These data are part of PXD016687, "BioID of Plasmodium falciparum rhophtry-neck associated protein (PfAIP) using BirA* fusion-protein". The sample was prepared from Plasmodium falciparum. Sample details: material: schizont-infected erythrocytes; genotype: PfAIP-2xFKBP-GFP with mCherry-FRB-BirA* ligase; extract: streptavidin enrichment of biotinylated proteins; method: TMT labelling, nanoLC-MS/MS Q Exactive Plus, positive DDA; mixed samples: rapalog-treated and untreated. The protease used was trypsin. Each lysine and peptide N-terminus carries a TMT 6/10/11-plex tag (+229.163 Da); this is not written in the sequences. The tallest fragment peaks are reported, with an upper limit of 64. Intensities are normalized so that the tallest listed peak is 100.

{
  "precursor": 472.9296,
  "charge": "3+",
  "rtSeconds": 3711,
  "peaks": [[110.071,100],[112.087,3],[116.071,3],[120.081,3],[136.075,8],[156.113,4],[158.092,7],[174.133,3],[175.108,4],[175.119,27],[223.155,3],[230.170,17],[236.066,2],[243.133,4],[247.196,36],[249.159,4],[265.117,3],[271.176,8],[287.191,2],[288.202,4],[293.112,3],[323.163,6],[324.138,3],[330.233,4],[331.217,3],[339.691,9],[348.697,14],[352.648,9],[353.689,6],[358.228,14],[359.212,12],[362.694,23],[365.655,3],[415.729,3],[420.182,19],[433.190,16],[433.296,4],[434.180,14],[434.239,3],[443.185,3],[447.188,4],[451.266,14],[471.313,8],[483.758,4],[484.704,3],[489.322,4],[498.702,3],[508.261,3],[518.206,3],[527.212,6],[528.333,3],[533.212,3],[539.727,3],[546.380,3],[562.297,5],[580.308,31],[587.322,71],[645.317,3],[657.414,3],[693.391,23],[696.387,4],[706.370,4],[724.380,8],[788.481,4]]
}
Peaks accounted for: imm H at 110.07, imm R-NH3 at 112.09, imm Y at 136.08, y1-NH3 at 158.09, y1 at 175.12, tag ion at 230.17, internal LE at 243.13, internal EY-CO at 265.12, y2-NH3 at 271.18, y2 at 288.20, internal EY at 293.11, a1 at 331.22, b4-H2O++ at 353.69, b1 at 359.21, b4++ at 362.69, y6++ at 415.73, y3-NH3 at 434.24, y3 at 451.27, b6++ at 483.76, y4-H2O at 562.30, y4 at 580.31, b3 at 587.32, y5 at 693.39, a4 at 696.39, b4-H2O at 706.37, b4 at 724.38
Match: EIDHLEYLR (confidence 0.99)
Molecular formula: C61[13C]4H102N15[15N]O19; Calculated monoisotopic mass: 1415.7612 Da; Precursor mass error: +4.1 ppm; Backbone bonds with an ion: 7 of 8; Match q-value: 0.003; Protein match: Mannose-6-phosphate isomerase, putative (PF3D7_0801800, Q8IAL6); Residues: 44-52; Protein's organism: Plasmodium falciparum; Observed mass: 1415.767 Da; Order taken from the database: I2-D3